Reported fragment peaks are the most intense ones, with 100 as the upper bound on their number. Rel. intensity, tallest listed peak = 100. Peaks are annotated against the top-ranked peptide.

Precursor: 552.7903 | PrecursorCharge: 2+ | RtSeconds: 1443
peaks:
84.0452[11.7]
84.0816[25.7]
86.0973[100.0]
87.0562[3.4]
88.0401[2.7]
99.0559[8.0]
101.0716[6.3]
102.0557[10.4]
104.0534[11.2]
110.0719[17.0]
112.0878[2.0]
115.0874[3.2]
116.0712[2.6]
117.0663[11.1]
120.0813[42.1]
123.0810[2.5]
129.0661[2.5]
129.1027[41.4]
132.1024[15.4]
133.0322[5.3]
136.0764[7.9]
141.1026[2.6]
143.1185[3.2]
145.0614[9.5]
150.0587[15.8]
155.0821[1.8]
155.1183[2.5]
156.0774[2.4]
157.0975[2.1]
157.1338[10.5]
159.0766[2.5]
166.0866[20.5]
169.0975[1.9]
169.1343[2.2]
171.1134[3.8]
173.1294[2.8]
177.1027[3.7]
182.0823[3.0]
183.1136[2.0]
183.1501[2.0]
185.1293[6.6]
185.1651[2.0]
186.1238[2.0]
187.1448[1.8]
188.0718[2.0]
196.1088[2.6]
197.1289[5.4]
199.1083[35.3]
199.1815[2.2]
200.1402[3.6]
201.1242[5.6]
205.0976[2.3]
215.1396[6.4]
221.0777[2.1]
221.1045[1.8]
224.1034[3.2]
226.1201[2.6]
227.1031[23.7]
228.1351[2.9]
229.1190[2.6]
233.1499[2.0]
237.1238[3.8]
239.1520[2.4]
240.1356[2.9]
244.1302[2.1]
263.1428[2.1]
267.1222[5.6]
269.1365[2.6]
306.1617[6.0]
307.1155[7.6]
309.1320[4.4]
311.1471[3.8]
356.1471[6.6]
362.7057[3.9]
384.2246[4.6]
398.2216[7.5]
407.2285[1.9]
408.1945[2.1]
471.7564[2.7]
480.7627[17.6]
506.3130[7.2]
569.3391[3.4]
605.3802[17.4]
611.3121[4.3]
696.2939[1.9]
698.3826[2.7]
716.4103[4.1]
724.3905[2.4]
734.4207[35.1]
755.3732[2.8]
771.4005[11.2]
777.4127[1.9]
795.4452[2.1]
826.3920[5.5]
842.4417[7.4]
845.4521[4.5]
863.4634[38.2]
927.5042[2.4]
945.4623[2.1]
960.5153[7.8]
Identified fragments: 166.09 y1; 237.12 y2; 506.31 y4; 605.38 y5; 734.42 y6; 863.46 y7; 960.52 y8; 480.76 y8^2; 145.06 b2; 755.37 b7; 716.41 y6-H2O; 845.45 y7-H2O; 471.76 y8-H2O^2; 224.10 b3-H2O; 117.07 a2; 157.13 IA-CO internal; 185.13 IA internal; 199.11 PE-CO internal; 201.12 EV-CO internal; 227.10 PE internal; 229.12 EV internal; 356.15 PEE internal; 611.31 PEEVR internal; 84.05 immonium E-H2O; 86.10 immonium L/I; 102.06 immonium E; 112.09 immonium R-NH3; 120.08 immonium F
Interpretation: GSPEEVRIAF
Est. probability: 0.99
Runners-up: -
Modified residues: none
Elemental formula: C49H77N13O16
Calculated monoisotopic mass: 1103.5611 Da
Intensity explained: 56%
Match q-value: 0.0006
From protein: DNA-directed RNA polymerase subunit beta' (rpoC, A0A0K2G9J9)
Taxon: Nitrospira moscoviensis
Measured neutral mass: 1103.566 Da
Stretches of unproven order: G1-S2

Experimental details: Taxon: Nitrospira moscoviensis. Enzymatic digestion was performed using chymotrypsin. Mass spectrometer used: Q Exactive.